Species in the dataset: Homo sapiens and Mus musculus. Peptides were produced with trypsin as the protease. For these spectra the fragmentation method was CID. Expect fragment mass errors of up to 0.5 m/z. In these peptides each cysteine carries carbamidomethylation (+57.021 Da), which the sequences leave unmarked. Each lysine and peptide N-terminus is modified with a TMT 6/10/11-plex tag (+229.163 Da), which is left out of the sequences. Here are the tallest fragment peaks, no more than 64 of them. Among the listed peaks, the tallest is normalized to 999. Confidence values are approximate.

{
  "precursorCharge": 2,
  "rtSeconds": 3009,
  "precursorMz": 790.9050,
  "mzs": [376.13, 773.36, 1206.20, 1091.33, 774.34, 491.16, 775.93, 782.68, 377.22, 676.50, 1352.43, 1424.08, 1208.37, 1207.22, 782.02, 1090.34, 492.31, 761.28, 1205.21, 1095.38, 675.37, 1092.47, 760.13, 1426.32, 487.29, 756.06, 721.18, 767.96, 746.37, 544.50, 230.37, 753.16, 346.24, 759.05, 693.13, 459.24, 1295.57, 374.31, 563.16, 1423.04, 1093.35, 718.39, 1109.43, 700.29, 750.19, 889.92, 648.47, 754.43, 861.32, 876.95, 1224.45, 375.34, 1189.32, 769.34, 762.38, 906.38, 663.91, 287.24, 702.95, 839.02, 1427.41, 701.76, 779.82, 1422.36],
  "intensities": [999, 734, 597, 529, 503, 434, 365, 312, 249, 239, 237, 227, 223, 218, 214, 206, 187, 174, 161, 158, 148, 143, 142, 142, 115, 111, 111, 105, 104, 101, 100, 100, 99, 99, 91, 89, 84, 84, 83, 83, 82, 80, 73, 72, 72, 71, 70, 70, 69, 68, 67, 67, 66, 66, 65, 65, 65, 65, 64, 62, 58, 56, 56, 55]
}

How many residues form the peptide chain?
Residue count: 11.

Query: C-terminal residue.
It is lysine (K).

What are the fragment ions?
[(376.13, "y1"), (491.16, "y2"), (906.38, "y6"), (287.24, "b1"), (374.31, "b2"), (487.29, "b3"), (675.37, "b5"), (1090.34, "b9"), (1205.21, "b10"), (1189.32, "y9-18"), (346.24, "a2"), (459.24, "a3"), (782.02, "p-18^2"), (782.68, "p-17^2"), (377.22, "y1 13C"), (492.31, "y2 13C")]

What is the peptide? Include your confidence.
GSLGMDQGDDK
Confidence: 98%

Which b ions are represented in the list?
b1, b2, b3, b5, b9 and b10.

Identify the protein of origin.
Signal-induced proliferation-associated 1-like protein 1 (Sipa1l1, Q8C0T5, Mus musculus), residues 396 to 406.

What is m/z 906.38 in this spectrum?
Ion y6 is the peak at m/z 906.38: the last 6 residues (DQGDDK), charge 1+.